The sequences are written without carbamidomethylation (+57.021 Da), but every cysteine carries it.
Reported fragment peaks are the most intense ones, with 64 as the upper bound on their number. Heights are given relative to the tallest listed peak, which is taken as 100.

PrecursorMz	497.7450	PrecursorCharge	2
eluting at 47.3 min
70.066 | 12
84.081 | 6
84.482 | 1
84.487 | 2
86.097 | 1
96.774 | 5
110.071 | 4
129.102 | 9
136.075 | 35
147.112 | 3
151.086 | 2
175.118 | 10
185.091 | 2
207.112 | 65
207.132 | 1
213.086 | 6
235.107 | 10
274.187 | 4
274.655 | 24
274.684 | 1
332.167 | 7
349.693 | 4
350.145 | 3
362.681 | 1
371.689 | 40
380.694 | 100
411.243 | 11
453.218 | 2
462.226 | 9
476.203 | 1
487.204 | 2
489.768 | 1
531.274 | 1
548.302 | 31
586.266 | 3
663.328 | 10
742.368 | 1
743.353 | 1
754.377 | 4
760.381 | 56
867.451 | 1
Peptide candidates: {"AYPDHHVR": 0.99}
Chemical formula: C44H63N15O12
Calculated monoisotopic mass: 993.4781 Da
Precursor mass error: -2.6 ppm
Bonds covered: 7 of 7
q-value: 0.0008
Order taken from the database: none
Peaks accounted for:
- P immonium, 70.066
- H immonium, 110.071
- Y immonium, 136.075
- y1, 175.118
- internal PD-CO, 185.091
- a2, 207.112
- internal PD, 213.086
- b2, 235.107
- y2, 274.187
- y4++, 274.655
- y5++, 332.167
- internal PDH, 350.145
- y6-H2O++, 371.689
- y6++, 380.694
- y3, 411.243
- y7-H2O++, 453.218
- y7++, 462.226
- internal PDHH, 487.204
- y4-NH3, 531.274
- y4, 548.302
- internal PDHHV, 586.266
- y5, 663.328
- y6-H2O, 742.368
- y6-NH3, 743.353
- y6, 760.381

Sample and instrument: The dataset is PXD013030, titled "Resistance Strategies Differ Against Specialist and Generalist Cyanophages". Sample conditions: organism: Synechococcus; treatment: cyanophage infection. The peptides come from proteins digested with trypsin. Instrument: Q Exactive (fragmentation by HCD).